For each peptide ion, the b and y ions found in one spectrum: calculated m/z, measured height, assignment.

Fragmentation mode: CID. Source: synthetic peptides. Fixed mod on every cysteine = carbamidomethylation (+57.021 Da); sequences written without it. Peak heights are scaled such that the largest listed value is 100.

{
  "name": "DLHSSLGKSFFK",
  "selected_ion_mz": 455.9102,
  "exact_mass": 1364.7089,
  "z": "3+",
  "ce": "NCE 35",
  "mz_values": [147.113, 183.592, 229.118, 294.181, 357.203, 366.177, 413.745, 419.725, 441.250, 500.777, 528.282, 536.775, 540.241, 569.306, 610.309, 653.325, 710.347, 713.398, 838.442, 913.514],
  "intensity_values": [2, 2, 4, 1, 4, 8, 2, 2, 2, 40, 14, 2, 2, 100, 7, 2, 5, 4, 1, 1],
  "assignment": ["y1", "b3^2", "b2", "y2", "y6^2", "b3", "y7^2", "b8^2", "y3", "y9^2", "y4", "b10^2", "b5", "y10^2", "b11^2", "b6", "b7", "y6", "b8", "y8"]
}

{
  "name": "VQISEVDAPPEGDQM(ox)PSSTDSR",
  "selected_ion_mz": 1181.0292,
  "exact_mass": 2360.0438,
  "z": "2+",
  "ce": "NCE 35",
  "mz_values": [478.226, 557.293, 565.258, 656.361, 711.794, 749.342, 760.320, 771.388, 795.839, 842.425, 896.378, 902.886, 939.478, 967.408, 1010.924, 1024.436, 1067.466, 1139.463, 1165.573, 1196.485, 1337.622, 1422.580, 1465.681, 1519.633, 1590.670, 1612.716, 1705.697, 1804.765],
  "intensity_values": [2, 2, 2, 3, 2, 25, 5, 6, 2, 24, 6, 1, 2, 1, 4, 6, 7, 4, 2, 5, 2, 8, 2, 100, 15, 11, 8, 3],
  "assignment": ["y4", "b5", "y5", "b6", "y13^2", "y7", "y14^2", "b7", "y15^2", "b8", "y8", "y17^2", "b9", "y18^2", "y19^2", "y9", "y20^2", "y10", "b11", "y11", "b13", "y13", "b14", "y14", "y15", "b15", "y16", "y17"]
}

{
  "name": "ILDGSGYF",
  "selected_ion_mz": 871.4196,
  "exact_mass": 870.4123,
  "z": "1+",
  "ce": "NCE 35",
  "mz_values": [329.150, 342.202, 386.171, 399.224, 473.203, 486.256, 530.225, 543.277, 645.251, 706.341, 758.336],
  "intensity_values": [3, 2, 1, 2, 4, 8, 10, 10, 23, 100, 8],
  "assignment": ["y2", "b3", "y3", "b4", "y4", "b5", "y5", "b6", "y6", "b7", "y7"]
}

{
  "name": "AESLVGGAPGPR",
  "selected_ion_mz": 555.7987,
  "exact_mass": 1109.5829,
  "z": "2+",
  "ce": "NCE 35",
  "mz_values": [201.087, 288.119, 329.193, 355.701, 401.203, 412.243, 426.246, 455.759, 497.283, 500.271, 520.280, 611.326, 614.314, 685.352, 710.394, 823.478, 910.510],
  "intensity_values": [4, 3, 1, 4, 11, 1, 51, 9, 8, 42, 1, 100, 5, 29, 34, 3, 9],
  "assignment": ["b2", "b3", "y3", "y8^2", "b4", "y9^2", "y4", "y10^2", "y5", "b5", "y11^2", "y7", "b7", "b8", "y8", "y9", "y10"]
}

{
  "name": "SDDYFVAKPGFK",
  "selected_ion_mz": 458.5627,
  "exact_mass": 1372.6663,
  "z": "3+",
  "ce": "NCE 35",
  "mz_values": [203.066, 318.093, 373.732, 447.266, 448.255, 528.797, 643.824, 647.388],
  "intensity_values": [64, 18, 9, 100, 55, 55, 73, 18],
  "assignment": ["b2", "b3", "y7^2", "y8^2", "y4", "y9^2", "y11^2", "y6"]
}

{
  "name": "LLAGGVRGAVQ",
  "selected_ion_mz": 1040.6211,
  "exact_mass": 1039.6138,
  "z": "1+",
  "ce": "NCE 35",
  "mz_values": [412.255, 511.324, 530.305, 629.373, 667.425, 686.394, 724.446, 743.416, 795.484, 814.453, 894.552, 927.537],
  "intensity_values": [2, 5, 4, 2, 42, 5, 5, 8, 15, 8, 100, 3],
  "assignment": ["b5", "b6", "y5", "y6", "b7", "y7", "b8", "y8", "b9", "y9", "b10", "y10"]
}

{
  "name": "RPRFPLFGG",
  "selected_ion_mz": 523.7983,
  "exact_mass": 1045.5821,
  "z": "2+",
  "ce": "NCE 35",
  "mz_values": [254.161, 279.169, 280.129, 327.695, 384.237, 393.213, 410.262, 445.748, 457.772, 486.282, 490.266, 557.331, 637.334, 767.468, 793.436, 890.488],
  "intensity_values": [37, 4, 33, 4, 33, 11, 22, 30, 81, 89, 48, 15, 30, 7, 52, 100],
  "assignment": ["b2", "b4^2", "y3", "b5^2", "b6^2", "y4", "b3", "y8^2", "b7^2", "b8^2", "y5", "b4", "y6", "b6", "y7", "y8"]
}

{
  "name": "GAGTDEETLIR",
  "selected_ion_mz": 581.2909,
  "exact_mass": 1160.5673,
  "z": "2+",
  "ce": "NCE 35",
  "mz_values": [175.119, 287.135, 288.203, 401.287, 402.162, 488.751, 502.335, 517.262, 531.205, 552.780, 631.377, 660.247, 760.420, 761.295, 874.379, 875.447, 976.495, 987.463, 1033.516],
  "intensity_values": [19, 19, 35, 27, 23, 8, 50, 77, 8, 12, 42, 12, 62, 27, 15, 100, 15, 35, 27],
  "assignment": ["y1", "b4", "y2", "y3", "b5", "y8^2", "y4", "y9^2", "b6", "y10^2", "y5", "b7", "y6", "b8", "b9", "y7", "y8", "b10", "y9"]
}